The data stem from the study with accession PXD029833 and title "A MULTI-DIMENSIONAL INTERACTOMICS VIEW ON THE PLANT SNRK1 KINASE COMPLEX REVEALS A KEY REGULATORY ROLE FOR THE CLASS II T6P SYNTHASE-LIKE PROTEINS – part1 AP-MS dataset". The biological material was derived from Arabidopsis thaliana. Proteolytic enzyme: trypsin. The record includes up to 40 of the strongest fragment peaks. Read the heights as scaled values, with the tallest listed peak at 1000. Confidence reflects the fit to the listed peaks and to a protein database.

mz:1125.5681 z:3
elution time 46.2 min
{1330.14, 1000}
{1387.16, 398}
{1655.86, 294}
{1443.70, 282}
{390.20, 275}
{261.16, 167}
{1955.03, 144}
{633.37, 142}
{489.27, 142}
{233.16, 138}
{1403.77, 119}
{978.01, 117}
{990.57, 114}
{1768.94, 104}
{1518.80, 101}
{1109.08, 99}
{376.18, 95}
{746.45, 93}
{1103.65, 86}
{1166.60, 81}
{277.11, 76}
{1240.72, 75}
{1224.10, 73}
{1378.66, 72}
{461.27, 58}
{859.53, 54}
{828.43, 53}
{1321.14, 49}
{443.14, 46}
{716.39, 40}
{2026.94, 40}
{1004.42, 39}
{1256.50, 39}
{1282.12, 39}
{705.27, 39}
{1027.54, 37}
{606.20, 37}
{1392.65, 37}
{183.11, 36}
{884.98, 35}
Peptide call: IFEVLNPDDDYVWIHDYHLMILPTFLR
Match confidence: almost certain, 99%
Next best: none
Matched intensity: 95%
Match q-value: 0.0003
Precursor neutral mass: 3373.682 Da
Residues whose order the peaks leave open: I1-F2, P7-D8, P23-R27
Labelled peaks:
{1330.14, 1000} y21^2+
{1387.16, 398} y22^2+
{1655.86, 294} y13
{1443.70, 282} y23^2+
{390.20, 275} b3
{261.16, 167} b2
{1955.03, 144} y15
{633.37, 142} y5
{489.27, 142} b4
{233.16, 138} a2
{1403.77, 119} y11
{978.01, 117} y15^2+
{990.57, 114} y8
{1768.94, 104} y14
{1518.80, 101} y12
{1109.08, 99} y17^2+
{376.18, 95} int. FEV
{746.45, 93} y6
{1103.65, 86} y9
{1166.60, 81} y18^2+
{277.11, 76} int. FE
{1240.72, 75} y10
{1224.10, 73} y19^2+
{1378.66, 72} y22-NH3^2+
{461.27, 58} a4
{859.53, 54} y7
{828.43, 53} y13^2+
{1321.14, 49} y21-H2O^2+
{443.14, 46} int. PDDD
{716.39, 40} b6
{2026.94, 40} ?
{1004.42, 39} ?
{1256.50, 39} ?
{1282.12, 39} ?
{705.27, 39} int. PDDDYV
{1027.54, 37} y16^2+
{606.20, 37} int. PDDDY
{1392.65, 37} ?
{183.11, 36} ?
{884.98, 35} y14^2+